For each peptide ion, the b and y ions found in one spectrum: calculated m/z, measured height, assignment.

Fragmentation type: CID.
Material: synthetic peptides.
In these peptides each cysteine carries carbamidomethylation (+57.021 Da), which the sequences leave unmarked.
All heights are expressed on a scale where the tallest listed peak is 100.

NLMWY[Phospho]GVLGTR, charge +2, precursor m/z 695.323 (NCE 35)
228.134 : 10 [b2+]
276.167 : 4 [y2+]
333.188 : 37 [y3+]
359.175 : 26 [b3+]
446.272 : 23 [y4+]
516.239 : 10 [y8++]
545.254 : 16 [b4+]
581.759 : 92 [y9++]
602.362 : 36 [y6+]
638.301 : 13 [y10++]
788.284 : 18 [b5+]
845.305 : 48 [b6+]
944.374 : 17 [b7+]
1031.471 : 100 [y8+]
1057.458 : 41 [b8+]
1114.479 : 6 [b9+]
1162.511 : 55 [y9+]
1215.527 : 5 [b10+]

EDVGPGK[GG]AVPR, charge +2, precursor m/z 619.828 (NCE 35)
175.119 : 2 [y1+]
245.077 : 9 [b2+]
272.172 : 100 [y2+]
342.711 : 1 [y5++]
344.145 : 4 [b3+]
371.240 : 32 [y3+]
401.167 : 3 [b4+]
419.748 : 52 [y7++]
442.277 : 50 [y4+]
448.259 : 54 [y8++]
498.219 : 66 [b5+]
555.241 : 6 [b6+]
684.415 : 9 [y5+]
741.437 : 8 [y6+]
797.379 : 13 [b7+]
838.489 : 39 [y7+]
868.416 : 7 [b8+]
895.511 : 40 [y8+]
967.484 : 37 [b9+]
994.579 : 2 [y9+]
1064.537 : 2 [b10+]

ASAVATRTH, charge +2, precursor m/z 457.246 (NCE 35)
156.077 : 16 [y1+]
159.076 : 2 [b2+]
230.114 : 14 [b3+]
257.124 : 6 [y2+]
257.640 : 3 [y4++]
293.159 : 2 [y5++]
329.182 : 15 [b4+]
342.693 : 21 [y6++]
378.212 : 47 [y7++]
379.711 : 2 [b8++]
400.219 : 9 [b5+]
413.226 : 11 [y3+]
421.728 : 19 [y8++]
514.273 : 43 [y4+]
585.310 : 100 [y5+]
657.368 : 8 [b7+]
684.379 : 20 [y6+]
755.416 : 6 [y7+]
758.416 : 21 [b8+]

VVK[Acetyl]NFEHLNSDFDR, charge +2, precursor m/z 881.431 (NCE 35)
290.146 : 3 [y2+]
369.250 : 13 [b3+]
433.704 : 12 [y7++]
437.214 : 51 [y3+]
448.735 : 5 [b7++]
483.293 : 6 [b4+]
502.233 : 3 [y8++]
505.277 : 1 [b8++]
552.241 : 12 [y4+]
605.814 : 8 [b10++]
630.361 : 6 [b5+]
639.273 : 23 [y5+]
640.289 : 8 [y10++]
663.328 : 26 [b11++]
697.310 : 19 [y11++]
736.862 : 3 [b12++]
753.316 : 74 [y6+]
759.404 : 17 [b6+]
782.363 : 100 [y12++]
794.376 : 6 [b13++]
831.897 : 29 [y13++]
866.400 : 58 [y7+]
896.462 : 23 [b7+]
1003.459 : 78 [y8+]
1009.547 : 44 [b8+]
1123.589 : 22 [b9+]
1132.502 : 55 [y9+]
1210.621 : 11 [b10+]
1279.570 : 35 [y10+]
1325.648 : 43 [b11+]
1393.613 : 43 [y11+]
1472.717 : 1 [b12+]
1563.719 : 9 [y12+]
1587.744 : 47 [b13+]
1662.787 : 1 [y13+]

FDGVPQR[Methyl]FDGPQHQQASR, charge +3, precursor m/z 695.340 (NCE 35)
263.103 : 3 [b2+]
320.124 : 8 [b3+]
333.188 : 1 [y3+]
363.686 : 2 [y6++]
419.193 : 5 [b4+]
461.247 : 3 [y4+]
476.241 : 2 [y8++]
504.752 : 47 [y9++]
562.266 : 1 [y10++]
567.272 : 1 [b10++]
589.305 : 7 [y5+]
615.799 : 1 [b11++]
644.304 : 2 [b6+]
679.828 : 4 [b12++]
720.858 : 2 [y12++]
726.364 : 6 [y6+]
748.357 : 3 [b13++]
784.887 : 1 [y13++]
812.387 : 3 [b14++]
814.421 : 5 [b7+]
833.414 : 100 [y14++]
854.423 : 2 [y7+]
876.416 : 1 [b15++]
911.935 : 13 [b16++]
955.451 : 1 [b17++]
968.972 : 3 [y17++]
1008.497 : 4 [y9+]
1076.516 : 24 [b9+]
1133.537 : 1 [b10+]
1358.649 : 1 [b12+]

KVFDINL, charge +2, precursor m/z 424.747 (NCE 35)
132.102 : 15 [y1+]
228.171 : 14 [b2+]
246.145 : 51 [y2+]
302.179 : 3 [b5++]
359.229 : 23 [y3+]
375.239 : 27 [b3+]
474.256 : 18 [y4+]
490.266 : 18 [b4+]
603.350 : 76 [b5+]
621.324 : 10 [y5+]
717.393 : 100 [b6+]
720.393 : 2 [y6+]

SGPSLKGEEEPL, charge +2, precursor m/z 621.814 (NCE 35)
229.155 : 40 [y2+]
358.197 : 2 [y3+]
442.230 : 4 [b5+]
443.219 : 2 [b9++]
487.240 : 2 [y4+]
507.741 : 5 [b10++]
549.787 : 20 [y10++]
556.267 : 16 [b11++]
570.325 : 5 [b6+]
578.298 : 3 [y11++]
673.304 : 4 [y6+]
756.389 : 3 [b8+]
801.399 : 6 [y7+]
885.431 : 10 [b9+]
914.483 : 2 [y8+]
1014.474 : 100 [b10+]

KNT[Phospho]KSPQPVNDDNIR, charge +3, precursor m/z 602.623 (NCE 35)
175.119 : 4 [y1+]
201.627 : 3 [y3++]
212.583 : 2 [b3++]
243.145 : 9 [b2+]
276.631 : 2 [b4++]
288.203 : 2 [y2+]
320.147 : 4 [b5++]
368.673 : 4 [b6++]
373.675 : 3 [y6++]
402.246 : 14 [y3+]
423.209 : 7 [y7++]
424.159 : 21 [b3+]
432.702 : 33 [b7++]
471.736 : 87 [y8++]
517.273 : 27 [y4+]
530.763 : 47 [b9++]
535.765 : 4 [y9++]
552.254 : 16 [b4+]
584.291 : 62 [y10++]
587.784 : 13 [b10++]
627.807 : 8 [y11++]
632.300 : 15 [y5+]
639.286 : 6 [b5+]
645.298 : 9 [b11++]
691.855 : 35 [y12++]
702.811 : 18 [b12++]
736.339 : 7 [b6+]
746.343 : 88 [y6+]
759.833 : 5 [b13++]
782.362 : 6 [y13++]
816.375 : 3 [b14++]
839.383 : 14 [y14++]
845.411 : 14 [y7+]
864.398 : 36 [b7+]
942.464 : 100 [y8+]
961.450 : 1 [b8+]
1167.575 : 2 [y10+]

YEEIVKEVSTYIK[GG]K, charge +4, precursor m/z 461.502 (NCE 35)
147.113 : 5 [y1+]
251.671 : 12 [y3++]
293.113 : 19 [b2+]
318.187 : 1 [y7+++]
333.203 : 29 [y4++]
361.201 : 2 [y8+++]
381.705 : 6 [b6++]
383.727 : 9 [y5++]
389.251 : 90 [y2+]
403.899 : 6 [y9+++]
422.156 : 10 [b3+]
427.243 : 9 [y6++]
436.922 : 6 [y10+++]
446.227 : 15 [b7++]
474.617 : 2 [y11+++]
476.777 : 3 [y7++]
495.761 : 9 [b8++]
502.335 : 100 [y3+]
517.631 : 9 [y12+++]
535.240 : 12 [b4+]
539.277 : 18 [b9++]
541.298 : 5 [y8++]
560.645 : 5 [y13+++]
566.298 : 11 [b13+++]
589.801 : 20 [b10++]
605.346 : 7 [y9++]
634.308 : 30 [b5+]
654.880 : 7 [y10++]
665.398 : 26 [y4+]
671.332 : 11 [b11++]
711.422 : 3 [y11++]
727.874 : 1 [b12++]
762.403 : 1 [b6+]
766.446 : 3 [y5+]
775.943 : 2 [y12++]
853.478 : 1 [y6+]
891.446 : 3 [b7+]
990.514 : 3 [b8+]
1077.546 : 1 [b9+]
1178.594 : 3 [b10+]

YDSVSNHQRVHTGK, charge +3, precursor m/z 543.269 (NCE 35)
279.098 : 14 [b2+]
305.182 : 1 [y3+]
366.130 : 3 [b3+]
413.238 : 2 [y7++]
481.768 : 2 [y8++]
582.305 : 19 [y10++]
631.839 : 13 [y11++]
662.313 : 3 [b11++]
666.273 : 24 [b6+]
675.355 : 100 [y12++]
732.869 : 32 [y13++]
741.348 : 7 [b13++]

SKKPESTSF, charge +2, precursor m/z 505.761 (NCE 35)
166.086 : 19 [y1+]
216.134 : 54 [b2+]
253.118 : 42 [y2+]
285.666 : 1 [b5++]
344.229 : 16 [b3+]
354.166 : 3 [y3+]
379.706 : 10 [b7++]
423.222 : 34 [b8++]
441.282 : 9 [b4+]
462.245 : 11 [y8++]
570.325 : 22 [b5+]
657.357 : 15 [b6+]
667.293 : 84 [y6+]
758.404 : 40 [b7+]
795.388 : 100 [y7+]
845.436 : 23 [b8+]